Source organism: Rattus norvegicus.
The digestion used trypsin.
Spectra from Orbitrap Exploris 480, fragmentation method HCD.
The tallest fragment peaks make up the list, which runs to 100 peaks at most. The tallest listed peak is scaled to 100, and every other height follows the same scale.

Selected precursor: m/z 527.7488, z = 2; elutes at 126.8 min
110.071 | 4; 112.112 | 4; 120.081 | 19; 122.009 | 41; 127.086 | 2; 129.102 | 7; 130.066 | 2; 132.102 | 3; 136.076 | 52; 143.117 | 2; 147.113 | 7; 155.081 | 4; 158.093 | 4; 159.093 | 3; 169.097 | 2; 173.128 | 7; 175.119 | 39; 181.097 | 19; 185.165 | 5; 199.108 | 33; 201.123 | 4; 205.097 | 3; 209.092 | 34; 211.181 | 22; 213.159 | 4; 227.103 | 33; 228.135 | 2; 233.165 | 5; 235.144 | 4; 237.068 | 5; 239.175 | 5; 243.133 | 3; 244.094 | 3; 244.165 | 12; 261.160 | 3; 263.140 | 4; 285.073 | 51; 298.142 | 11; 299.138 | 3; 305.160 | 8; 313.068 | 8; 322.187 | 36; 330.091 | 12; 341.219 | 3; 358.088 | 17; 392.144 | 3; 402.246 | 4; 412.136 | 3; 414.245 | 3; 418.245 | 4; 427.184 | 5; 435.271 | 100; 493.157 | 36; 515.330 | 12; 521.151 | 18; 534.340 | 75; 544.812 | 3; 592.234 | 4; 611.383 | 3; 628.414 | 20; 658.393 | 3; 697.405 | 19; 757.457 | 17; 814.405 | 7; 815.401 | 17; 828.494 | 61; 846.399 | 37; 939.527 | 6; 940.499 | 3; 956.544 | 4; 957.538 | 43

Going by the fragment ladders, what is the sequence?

Given a precursor m/z of 527.7488 and a charge of 2+, the neutral mass equals 1053.483 Da.

y series, read from the C-terminus, starting from water plus a proton (19.018):
y1 175.119: +156.101 = R
y2 322.187: +147.068 = F
y3 435.271: +113.084 = L/I
y4 534.340: +99.069 = V
y5 697.405: +163.065 = Y
y6 846.399: +148.994 = C(+45.99)
Mass difference, last y ion to MH+: 208.09 = a mass that would fit A + H

b series from the N-terminal end, starting value H+ (1.007):
b2 209.092: +208.085 = a mass that would fit A + H
b3 358.088: +148.996 = C(+45.99)
b4 521.151: +163.063 = Y

Together the steps give <208.085>C[Methylthio]YVLFR, with each open stretch written as its mass. L is written for L/I.

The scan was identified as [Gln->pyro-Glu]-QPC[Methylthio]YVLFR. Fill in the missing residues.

208.085: [Gln->pyro-Glu]-QP, 208.085 by calculation
Calculated mass 1053.478 Da; observed 1053.483 Da.

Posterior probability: 99%
Fragment assignments:
120.081 → immonium F
136.076 → immonium Y
158.093 → y1-NH3
175.119 → y1
181.097 → a2
185.165 → int. VL-CO
209.092 → b2
213.159 → int. VL
233.165 → int. LF-CO
235.144 → int. YV-CO
261.160 → int. LF
263.140 → int. YV
285.073 → int. C[Methylthio]Y-CO
305.160 → y2-NH3
313.068 → int. C[Methylthio]Y
322.187 → y2
330.091 → a3
358.088 → b3
412.136 → int. C[Methylthio]YV
418.245 → y3-NH3
435.271 → y3
493.157 → a4
521.151 → b4
534.340 → y4
697.405 → y5
846.399 → y6